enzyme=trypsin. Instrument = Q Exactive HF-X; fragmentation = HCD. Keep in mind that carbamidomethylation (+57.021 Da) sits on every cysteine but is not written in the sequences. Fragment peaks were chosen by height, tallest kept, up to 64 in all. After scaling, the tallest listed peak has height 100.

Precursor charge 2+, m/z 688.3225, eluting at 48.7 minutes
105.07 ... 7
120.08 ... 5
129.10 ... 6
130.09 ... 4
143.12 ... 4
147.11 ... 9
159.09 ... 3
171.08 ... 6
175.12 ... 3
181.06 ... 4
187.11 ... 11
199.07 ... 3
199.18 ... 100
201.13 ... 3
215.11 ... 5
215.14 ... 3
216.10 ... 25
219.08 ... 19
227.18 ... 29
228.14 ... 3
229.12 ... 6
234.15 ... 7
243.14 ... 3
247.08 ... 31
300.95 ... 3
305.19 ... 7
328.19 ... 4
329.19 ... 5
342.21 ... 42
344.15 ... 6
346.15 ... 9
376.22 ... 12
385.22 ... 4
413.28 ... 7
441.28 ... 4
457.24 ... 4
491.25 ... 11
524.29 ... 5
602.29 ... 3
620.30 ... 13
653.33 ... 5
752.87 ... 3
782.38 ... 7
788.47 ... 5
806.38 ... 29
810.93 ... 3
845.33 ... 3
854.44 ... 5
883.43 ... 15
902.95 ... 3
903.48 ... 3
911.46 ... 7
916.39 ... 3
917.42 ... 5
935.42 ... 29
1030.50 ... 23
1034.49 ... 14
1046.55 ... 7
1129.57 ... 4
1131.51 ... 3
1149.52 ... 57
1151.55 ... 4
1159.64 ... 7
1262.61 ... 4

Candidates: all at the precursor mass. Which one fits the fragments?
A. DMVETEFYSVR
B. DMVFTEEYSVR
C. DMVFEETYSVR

Answer: B
Matched b and y ions by option: 6 for A, 9 for B and 7 for C.

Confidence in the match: confident, 99%
Interpreted peaks: {"imm F": 120.08, "y1": 175.12, "a2": 219.08, "b2": 247.08, "b3": 346.15, "y4": 524.29, "y5": 653.33, "y6": 782.38, "y7": 883.43, "y8": 1030.50, "y9": 1129.57}
Likely co-fragmented peptide: LIDVEWEDAASK [z=2] - y1 147.11, b2 227.18, y2 234.15, y3 305.19, b3 342.21, y4 376.22, b4 441.28, y5 491.25, y6 620.30, y7 806.38, y8 935.42, y9 1034.49, y10 1149.52, y11 1262.61